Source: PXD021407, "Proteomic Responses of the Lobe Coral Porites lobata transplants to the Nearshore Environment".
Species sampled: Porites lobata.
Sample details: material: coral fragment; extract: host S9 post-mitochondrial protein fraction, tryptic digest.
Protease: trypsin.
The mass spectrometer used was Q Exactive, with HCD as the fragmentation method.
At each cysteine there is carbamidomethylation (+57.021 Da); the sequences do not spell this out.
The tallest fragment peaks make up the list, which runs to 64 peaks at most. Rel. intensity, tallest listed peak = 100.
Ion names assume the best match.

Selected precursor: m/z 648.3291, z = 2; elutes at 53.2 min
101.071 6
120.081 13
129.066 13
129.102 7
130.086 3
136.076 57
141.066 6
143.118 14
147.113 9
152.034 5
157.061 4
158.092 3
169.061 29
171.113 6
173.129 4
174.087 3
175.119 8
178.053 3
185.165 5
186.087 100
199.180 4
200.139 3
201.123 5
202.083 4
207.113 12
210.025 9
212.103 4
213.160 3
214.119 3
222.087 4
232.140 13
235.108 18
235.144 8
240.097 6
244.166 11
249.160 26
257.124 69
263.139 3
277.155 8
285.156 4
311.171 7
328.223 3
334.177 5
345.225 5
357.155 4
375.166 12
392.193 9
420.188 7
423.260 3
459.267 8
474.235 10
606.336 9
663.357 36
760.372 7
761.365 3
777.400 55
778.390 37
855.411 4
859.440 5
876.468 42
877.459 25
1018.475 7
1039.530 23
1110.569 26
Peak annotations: 101.07 -> immonium Q; 120.08 -> immonium F; 136.08 -> immonium Y; 143.12 -> LG-CO internal; 158.09 -> a2; 169.06 -> b2-NH3; 171.11 -> LG internal; 175.12 -> y1; 186.09 -> b2; 207.11 -> AY-CO internal; 214.12 -> VN internal; 232.14 -> y2; 235.11 -> AY internal; 235.14 -> YV-CO internal; 240.10 -> b3-NH3; 257.12 -> b3; 263.14 -> YV internal; 285.16 -> NLG internal; 334.18 -> AYV internal; 345.23 -> y3; 392.19 -> a4; 420.19 -> b4; 459.27 -> y4; 606.34 -> y5; 663.36 -> y6; 760.37 -> y7-NH3; 777.40 -> y7; 859.44 -> y8-NH3; 876.47 -> y8; 1039.53 -> y9; 1110.57 -> y10
Peptide call: GQAYVNGFNLGR - confident
Calculated mass: 1294.6418 Da | Bonds covered: 10 of 11 | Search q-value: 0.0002 | Source protein: Beta-galactosidase (PLOB_00050005, A0ABN8Q0Y9) | Location: 566-577 | Taxon: Porites lobata | Order not shown by the fragments: G1-Q2